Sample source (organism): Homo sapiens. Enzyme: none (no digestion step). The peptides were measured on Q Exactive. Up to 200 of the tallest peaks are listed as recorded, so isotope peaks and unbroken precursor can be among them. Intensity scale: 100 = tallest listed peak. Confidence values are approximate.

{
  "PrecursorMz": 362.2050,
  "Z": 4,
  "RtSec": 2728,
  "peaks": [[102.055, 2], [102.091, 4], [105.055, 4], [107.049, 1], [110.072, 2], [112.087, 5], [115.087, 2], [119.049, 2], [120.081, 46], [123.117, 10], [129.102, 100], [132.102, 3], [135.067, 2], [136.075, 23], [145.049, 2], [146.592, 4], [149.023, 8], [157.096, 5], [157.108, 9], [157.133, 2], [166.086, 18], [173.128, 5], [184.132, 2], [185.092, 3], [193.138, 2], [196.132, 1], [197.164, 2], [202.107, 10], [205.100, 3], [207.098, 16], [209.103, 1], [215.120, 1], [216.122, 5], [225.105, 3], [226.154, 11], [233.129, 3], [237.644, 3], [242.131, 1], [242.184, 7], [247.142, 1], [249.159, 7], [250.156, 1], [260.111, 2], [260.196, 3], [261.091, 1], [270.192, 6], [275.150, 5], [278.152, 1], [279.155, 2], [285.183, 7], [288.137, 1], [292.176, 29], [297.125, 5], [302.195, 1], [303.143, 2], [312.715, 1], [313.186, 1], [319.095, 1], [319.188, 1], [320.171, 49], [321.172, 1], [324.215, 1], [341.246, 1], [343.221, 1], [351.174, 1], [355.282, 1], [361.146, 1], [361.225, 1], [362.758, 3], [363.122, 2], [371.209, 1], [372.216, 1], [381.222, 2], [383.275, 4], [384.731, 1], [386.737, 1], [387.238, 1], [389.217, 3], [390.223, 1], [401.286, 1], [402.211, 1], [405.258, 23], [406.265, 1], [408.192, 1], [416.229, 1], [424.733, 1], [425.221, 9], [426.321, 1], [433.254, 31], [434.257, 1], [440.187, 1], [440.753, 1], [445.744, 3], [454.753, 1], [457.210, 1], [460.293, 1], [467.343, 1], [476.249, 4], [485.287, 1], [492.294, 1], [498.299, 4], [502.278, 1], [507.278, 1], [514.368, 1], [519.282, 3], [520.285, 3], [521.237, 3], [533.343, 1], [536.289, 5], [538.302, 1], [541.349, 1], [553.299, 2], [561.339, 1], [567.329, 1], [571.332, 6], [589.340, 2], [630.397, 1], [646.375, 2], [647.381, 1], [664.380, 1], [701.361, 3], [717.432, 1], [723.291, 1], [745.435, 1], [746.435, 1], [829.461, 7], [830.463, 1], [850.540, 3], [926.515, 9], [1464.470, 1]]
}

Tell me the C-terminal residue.
Phenylalanine (F)

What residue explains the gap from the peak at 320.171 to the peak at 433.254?
Between the peaks lies a gap of 113.083, matching leucine or isoleucine (L/I), for which the residue mass is 113.084.

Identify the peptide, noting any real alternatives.
RYLSPKYIKMF (99%)

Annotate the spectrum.
320.17 -> b2, 120.08 -> F immonium, 433.25 -> b3, 292.18 -> a2, 136.08 -> Y immonium, 405.26 -> a3, 166.09 -> y1, 226.15 -> PK internal, 425.22 -> y3, 926.52 -> y7, 242.18 -> IK internal, 829.46 -> y6, 536.29 -> YIKM internal, 157.10 -> SP-28 internal, 112.09 -> R-17 immonium, 297.13 -> y2, 476.25 -> SPKY internal, 389.22 -> PKY internal, 185.09 -> SP internal, 445.74 -> b7-18^2+, 701.36 -> y5, 303.14 -> b2-17, 502.28 -> b4-18, 321.17 -> b2 iso1, 538.30 -> y4, 745.44 -> b6, 416.23 -> b3-17, 313.19 -> SPK internal, 454.75 -> b7^2+, 507.28 -> y8^2+, 434.26 -> b3 iso1, 630.40 -> PKYIK internal, 746.44 -> b6 iso1, 533.34 -> KYIK internal, 390.22 -> PKY internal iso1, 408.19 -> y3-17, 830.46 -> y6 iso1, 406.27 -> a3 iso1

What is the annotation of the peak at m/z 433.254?
The ion at m/z 433.254 is b3, corresponding to the first 3 residues (RYL), charge 1+.